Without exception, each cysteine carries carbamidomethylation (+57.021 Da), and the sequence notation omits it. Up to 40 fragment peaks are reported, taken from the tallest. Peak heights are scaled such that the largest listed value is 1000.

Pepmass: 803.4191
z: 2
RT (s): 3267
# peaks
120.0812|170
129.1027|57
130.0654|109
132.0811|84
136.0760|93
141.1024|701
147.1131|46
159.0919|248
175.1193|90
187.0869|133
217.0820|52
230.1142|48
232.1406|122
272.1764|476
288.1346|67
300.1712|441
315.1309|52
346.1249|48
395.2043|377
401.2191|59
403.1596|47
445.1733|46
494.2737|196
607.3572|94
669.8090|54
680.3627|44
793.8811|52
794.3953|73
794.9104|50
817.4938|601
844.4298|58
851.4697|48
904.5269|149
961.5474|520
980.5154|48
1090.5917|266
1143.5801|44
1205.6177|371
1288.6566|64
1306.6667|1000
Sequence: IWTDEGSPLLVYGR [0.99]
Modified residues: none | Monoisotopic mass: 1604.8199 Da | Precursor error: +2.4 ppm | Intensity explained: 74% | Bonds covered: 11 of 13 | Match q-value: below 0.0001 | From protein: Ferrochelatase (hemH, Q7N0P6)
Annotated peaks: 175.1193 [y1]; 232.1406 [y2]; 395.2043 [y3]; 494.2737 [y4]; 607.3572 [y5]; 817.4938 [y7]; 904.5269 [y8]; 961.5474 [y9]; 1090.5917 [y10]; 1205.6177 [y11]; 1306.6667 [y12]; 300.1712 [b2]; 401.2191 [b3]; 1288.6566 [y12-18]; 272.1764 [a2]; 794.9104 [precursor-17(2+)]; 217.0820 [int TD]; 288.1346 [int WT]; 346.1249 [int TDE]; 403.1596 [int WTD]; 136.0760 [immonium Y]; 159.0919 [immonium W]

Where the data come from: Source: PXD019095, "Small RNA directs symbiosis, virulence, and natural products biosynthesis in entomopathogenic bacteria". The sample was prepared from Photorhabdus laumondii. The proteins were cleaved with trypsin. Measurements were performed with Q Exactive as the instrument.